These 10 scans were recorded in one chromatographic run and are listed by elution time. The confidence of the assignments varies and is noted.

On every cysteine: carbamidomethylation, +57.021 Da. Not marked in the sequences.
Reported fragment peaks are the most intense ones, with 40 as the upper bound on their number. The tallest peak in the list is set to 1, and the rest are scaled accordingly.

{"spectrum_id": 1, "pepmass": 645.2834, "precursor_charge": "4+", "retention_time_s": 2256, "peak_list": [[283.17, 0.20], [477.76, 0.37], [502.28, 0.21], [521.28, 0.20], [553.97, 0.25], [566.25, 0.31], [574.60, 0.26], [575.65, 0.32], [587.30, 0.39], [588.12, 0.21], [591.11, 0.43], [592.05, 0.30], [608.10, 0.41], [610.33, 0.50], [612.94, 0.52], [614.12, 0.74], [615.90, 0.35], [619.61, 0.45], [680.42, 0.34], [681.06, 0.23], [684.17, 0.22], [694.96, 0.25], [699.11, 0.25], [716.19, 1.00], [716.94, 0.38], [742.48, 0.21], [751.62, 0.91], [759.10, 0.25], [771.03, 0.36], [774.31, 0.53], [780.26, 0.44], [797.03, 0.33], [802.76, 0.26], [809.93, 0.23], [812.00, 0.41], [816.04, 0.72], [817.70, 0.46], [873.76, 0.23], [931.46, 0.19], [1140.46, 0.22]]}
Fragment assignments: 680.42 y11++, 716.19 y12++, 477.76 y12+++, 751.62 y13++, 816.04 y14++, 502.28 b4, 574.60 b10++, 610.33 b11++, 742.48 y13-H2O++, 873.76 y15++ or y7
Rank 1: EDKEESDDEAAVEEEEDEKKPK
Certainty: probable

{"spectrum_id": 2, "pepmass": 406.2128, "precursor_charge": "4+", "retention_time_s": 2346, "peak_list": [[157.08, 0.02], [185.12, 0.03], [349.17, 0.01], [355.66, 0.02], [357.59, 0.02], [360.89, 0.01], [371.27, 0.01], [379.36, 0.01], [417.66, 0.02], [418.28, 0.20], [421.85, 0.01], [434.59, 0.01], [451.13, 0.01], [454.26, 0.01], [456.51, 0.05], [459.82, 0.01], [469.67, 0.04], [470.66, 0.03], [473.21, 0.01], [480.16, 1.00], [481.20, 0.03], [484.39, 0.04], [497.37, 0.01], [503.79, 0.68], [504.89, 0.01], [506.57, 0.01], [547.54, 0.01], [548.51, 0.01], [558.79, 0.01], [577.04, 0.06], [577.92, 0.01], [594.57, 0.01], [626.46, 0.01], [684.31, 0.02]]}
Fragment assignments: 484.39 y8++, 577.04 y10++, 418.28 y11+++, 684.31 y12++, 456.51 y12+++, 480.16 y13+++, 503.79 y14+++, 185.12 b2
Rank 1: LAADVGKSGSEREFR
Certainty: confident

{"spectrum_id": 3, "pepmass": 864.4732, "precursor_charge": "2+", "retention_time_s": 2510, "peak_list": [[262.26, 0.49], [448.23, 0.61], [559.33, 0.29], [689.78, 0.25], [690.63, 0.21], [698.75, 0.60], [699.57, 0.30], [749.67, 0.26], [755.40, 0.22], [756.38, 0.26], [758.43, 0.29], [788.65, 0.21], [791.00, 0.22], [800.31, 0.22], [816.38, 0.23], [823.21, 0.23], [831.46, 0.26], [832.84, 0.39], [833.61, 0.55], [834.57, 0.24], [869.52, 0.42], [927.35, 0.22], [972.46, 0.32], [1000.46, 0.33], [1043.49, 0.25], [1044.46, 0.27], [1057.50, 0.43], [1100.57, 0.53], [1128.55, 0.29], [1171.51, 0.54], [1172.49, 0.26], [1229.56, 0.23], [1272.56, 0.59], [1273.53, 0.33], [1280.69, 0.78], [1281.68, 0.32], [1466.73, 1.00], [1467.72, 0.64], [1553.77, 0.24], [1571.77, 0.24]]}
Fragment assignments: 262.26 y2, 448.23 y4, 833.61 y7, 758.43 y14++, 1280.69 b12, 1466.73 b14, 1553.77 b15, 816.38 y7-NH3, 1043.49 y9-NH3, 749.67 y14-H2O++, 559.33 y10++ or y5-H2O, 834.57 y7 iso1, 1281.68 b12 iso1, 1467.72 b14 iso1
Rank 1: LVIITAGARQQEGESR
Certainty: probable

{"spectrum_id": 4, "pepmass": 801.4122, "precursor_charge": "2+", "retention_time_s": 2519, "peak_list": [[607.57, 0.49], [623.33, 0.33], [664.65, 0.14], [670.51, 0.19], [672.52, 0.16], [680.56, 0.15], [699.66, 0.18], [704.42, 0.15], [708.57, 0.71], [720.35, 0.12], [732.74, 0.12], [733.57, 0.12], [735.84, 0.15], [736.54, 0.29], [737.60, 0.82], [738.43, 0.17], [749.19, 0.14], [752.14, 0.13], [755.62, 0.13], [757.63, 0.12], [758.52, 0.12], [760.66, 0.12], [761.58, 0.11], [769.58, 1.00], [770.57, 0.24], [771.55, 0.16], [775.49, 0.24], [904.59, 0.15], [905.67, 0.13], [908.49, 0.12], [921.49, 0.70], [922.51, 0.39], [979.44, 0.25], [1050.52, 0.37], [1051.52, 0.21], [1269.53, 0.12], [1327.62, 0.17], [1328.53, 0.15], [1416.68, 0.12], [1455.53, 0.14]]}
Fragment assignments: 623.33 y5, 736.54 y6, 921.49 y8, 1050.52 y9, 607.57 y10++, 708.57 y12++, 979.44 b9, 1327.62 b12, 720.35 b7-H2O, 922.51 y8 iso1, 1051.52 y9 iso1, 1328.53 b12 iso1
Rank 1: SVSDYEGKLSNFKK
Certainty: confident

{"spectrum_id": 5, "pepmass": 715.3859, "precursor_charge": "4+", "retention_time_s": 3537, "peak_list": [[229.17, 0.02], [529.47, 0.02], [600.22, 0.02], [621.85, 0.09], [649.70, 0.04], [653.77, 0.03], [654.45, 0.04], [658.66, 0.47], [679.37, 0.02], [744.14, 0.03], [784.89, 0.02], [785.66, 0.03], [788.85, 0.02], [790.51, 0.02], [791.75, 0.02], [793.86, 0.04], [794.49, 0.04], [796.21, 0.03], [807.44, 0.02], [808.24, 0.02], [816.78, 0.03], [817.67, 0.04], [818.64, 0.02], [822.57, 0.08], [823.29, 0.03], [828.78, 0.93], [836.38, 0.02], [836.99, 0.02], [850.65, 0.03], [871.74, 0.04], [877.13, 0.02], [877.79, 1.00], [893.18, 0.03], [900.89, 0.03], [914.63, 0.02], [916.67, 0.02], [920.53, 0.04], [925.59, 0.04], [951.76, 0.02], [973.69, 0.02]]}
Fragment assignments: 951.76 y18++, 828.78 y23+++, 877.79 y24+++, 229.17 b2
Rank 1: VEFPQDQLTTLTGRIQEAGTEVVKAK
Certainty: probable

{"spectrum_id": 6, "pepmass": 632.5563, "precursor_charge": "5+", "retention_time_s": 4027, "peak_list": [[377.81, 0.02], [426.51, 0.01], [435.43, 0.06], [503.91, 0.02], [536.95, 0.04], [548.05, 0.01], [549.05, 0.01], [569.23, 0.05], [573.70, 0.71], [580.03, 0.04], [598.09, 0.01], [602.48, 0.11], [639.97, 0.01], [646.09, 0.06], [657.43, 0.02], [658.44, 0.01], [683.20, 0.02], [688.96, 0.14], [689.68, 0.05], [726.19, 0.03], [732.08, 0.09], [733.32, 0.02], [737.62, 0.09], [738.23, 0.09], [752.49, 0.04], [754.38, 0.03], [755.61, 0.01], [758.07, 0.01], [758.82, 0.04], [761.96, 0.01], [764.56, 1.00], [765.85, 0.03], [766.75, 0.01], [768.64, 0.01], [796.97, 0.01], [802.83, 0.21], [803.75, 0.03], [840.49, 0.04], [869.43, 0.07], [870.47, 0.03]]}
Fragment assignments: 688.96 y18+++, 732.08 y19+++, 764.56 y20+++, 802.83 y21+++, 569.23 b5, 754.38 b7, 869.43 b8, 435.43 b8++, 573.70 y15-H2O+++, 870.47 b8 iso1
Rank 1: VIREAGQDPEEVVEVFLQALRAPRPALR
Certainty: probable

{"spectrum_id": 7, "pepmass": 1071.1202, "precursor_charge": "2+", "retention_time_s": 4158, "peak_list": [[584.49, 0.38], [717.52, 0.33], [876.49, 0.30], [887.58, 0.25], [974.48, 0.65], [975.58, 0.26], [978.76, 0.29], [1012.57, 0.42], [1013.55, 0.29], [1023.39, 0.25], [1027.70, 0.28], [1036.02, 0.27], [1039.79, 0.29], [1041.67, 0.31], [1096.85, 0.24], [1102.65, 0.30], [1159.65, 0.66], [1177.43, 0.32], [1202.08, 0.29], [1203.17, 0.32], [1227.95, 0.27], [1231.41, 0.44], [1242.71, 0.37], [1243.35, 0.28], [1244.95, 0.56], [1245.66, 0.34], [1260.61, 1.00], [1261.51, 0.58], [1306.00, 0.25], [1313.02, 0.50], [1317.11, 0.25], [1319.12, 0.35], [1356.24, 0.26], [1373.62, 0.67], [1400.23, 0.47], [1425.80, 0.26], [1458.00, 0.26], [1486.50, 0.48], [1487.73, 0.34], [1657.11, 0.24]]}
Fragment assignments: 717.52 y7, 887.58 y9, 974.48 y10, 1102.65 y12, 1159.65 y13, 1260.61 y14, 1373.62 y15, 1657.11 y18, 584.49 b6, 1039.79 b11, 1096.85 b12, 1027.70 y22++ or y11-H2O, 975.58 y10 iso1, 1261.51 y14 iso1
Rank 1: SVKGLVALITGGASGLGLATAER
Certainty: confident

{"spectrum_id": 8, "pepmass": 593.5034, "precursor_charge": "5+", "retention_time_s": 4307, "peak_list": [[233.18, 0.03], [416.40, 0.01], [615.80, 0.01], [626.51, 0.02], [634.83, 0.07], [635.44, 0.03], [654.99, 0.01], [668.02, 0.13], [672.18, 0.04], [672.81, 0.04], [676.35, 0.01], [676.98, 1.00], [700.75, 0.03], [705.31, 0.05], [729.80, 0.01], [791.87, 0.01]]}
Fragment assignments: 634.83 y16+++, 668.02 y17+++, 700.75 y18+++, 233.18 a2
Rank 1: FISDKDASVVGFFKDLFSEAHSEFLK
Certainty: probable

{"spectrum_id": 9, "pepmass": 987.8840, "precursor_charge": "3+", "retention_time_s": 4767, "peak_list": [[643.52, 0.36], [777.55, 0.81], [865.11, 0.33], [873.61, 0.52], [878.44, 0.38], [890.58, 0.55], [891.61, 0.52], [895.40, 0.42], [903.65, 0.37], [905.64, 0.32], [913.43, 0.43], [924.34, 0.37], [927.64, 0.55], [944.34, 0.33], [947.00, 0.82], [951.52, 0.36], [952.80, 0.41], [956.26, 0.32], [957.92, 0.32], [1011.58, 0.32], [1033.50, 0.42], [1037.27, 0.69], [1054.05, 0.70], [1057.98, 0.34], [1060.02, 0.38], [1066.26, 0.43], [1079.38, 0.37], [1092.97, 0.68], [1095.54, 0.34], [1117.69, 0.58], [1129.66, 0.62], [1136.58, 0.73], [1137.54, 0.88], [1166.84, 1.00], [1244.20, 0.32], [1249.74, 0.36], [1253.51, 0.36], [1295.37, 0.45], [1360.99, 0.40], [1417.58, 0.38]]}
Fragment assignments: 777.55 y7, 890.58 y8, 1136.58 y10, 1249.74 y11, 947.00 y17++, 1360.99 y25++, 1417.58 y26++, 643.52 b12++, 913.43 b17++, 1166.84 b21++, 1295.37 b24++
Rank 1: KLGGSQEEQITNAIDKLFVLFGAEILK
Certainty: probable

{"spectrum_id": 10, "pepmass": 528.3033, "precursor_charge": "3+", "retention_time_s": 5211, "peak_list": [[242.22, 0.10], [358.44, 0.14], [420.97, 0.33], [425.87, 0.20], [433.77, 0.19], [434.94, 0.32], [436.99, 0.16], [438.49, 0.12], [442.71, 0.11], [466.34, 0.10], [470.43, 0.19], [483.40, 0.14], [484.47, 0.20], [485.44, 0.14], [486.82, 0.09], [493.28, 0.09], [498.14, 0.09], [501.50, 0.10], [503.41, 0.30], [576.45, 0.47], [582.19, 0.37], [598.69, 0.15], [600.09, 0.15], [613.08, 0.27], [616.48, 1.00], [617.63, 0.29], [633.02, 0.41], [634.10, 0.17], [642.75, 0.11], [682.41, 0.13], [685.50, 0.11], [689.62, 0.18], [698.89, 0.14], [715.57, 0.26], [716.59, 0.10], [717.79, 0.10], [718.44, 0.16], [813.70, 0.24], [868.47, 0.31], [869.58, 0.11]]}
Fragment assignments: 503.41 y4, 616.48 y5, 715.57 y6, 358.44 y6++, 613.08 y10++, 868.47 b7, 434.94 b7++, 484.47 b8++, 576.45 b10++, 425.87 b7-H2O++, 617.63 y5 iso1, 716.59 y6 iso1, 869.58 b7 iso1
Rank 1: RTTHPQFVIATRR
Certainty: likely

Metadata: The sample originates from Bos taurus. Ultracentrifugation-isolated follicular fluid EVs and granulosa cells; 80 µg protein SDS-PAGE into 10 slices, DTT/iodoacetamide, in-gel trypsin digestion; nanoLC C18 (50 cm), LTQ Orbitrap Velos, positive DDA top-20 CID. Recorded for this sample: material: granulosa cells; setting: small antral follicles 3-6 mm; extract: SDS-PAGE 10 bands, in-gel trypsin digest. Peptides were generated by digestion with trypsin. The data come from LTQ Orbitrap Velos. Fragment masses are of low resolution, good to about 0.5 m/z.